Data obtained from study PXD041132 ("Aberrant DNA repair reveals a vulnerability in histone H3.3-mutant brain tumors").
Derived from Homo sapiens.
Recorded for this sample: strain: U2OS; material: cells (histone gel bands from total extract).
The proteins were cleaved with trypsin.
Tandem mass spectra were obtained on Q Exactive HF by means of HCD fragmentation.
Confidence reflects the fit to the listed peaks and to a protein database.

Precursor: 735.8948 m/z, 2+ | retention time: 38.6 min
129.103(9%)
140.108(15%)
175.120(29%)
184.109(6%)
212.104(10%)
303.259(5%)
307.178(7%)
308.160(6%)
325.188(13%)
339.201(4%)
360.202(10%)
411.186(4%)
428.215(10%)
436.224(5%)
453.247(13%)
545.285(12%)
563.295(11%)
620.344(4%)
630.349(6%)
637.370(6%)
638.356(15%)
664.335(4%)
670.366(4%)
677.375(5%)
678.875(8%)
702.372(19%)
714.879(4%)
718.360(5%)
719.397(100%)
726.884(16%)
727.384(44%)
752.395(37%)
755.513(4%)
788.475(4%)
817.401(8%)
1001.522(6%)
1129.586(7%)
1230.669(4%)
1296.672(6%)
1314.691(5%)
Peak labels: 175.120: y1 | 719.397: y5 | 360.202: y5(2+) | 630.349: y9(2+) | 678.875: y10(2+) | 212.104: b2 | 325.188: b3 | 453.247: b4 | 637.370: b5 | 752.395: b6 | 1296.672: b10 | 702.372: y5-NH3 | 817.401: y6-NH3 | 1001.522: y7-NH3 | 1129.586: y8-NH3 | 670.366: y10-NH3(2+) | 307.178: b3-H2O | 308.160: b3-NH3 | 436.224: b4-NH3 | 620.344: b5-NH3 | 184.109: a2 | 727.384: parent-NH3(2+) | 339.201: internal PLQ | 428.215: internal QK[Propionyl]D | 545.285: internal PQYR | 638.356: internal PLQK[Propionyl]D
Proposed sequence: NPLQK[Propionyl]DPQYRR
Assignment confidence: 90%
Mods: propionylation on K5
Chemical formula: C64H103N21O19
Explained intensity: 81%
Cleavages seen: 7 of 10
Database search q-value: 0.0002
From protein: Protein phosphatase 1 regulatory subunit 7 (PPP1R7, Q15435)
Measured neutral mass: 1469.775 Da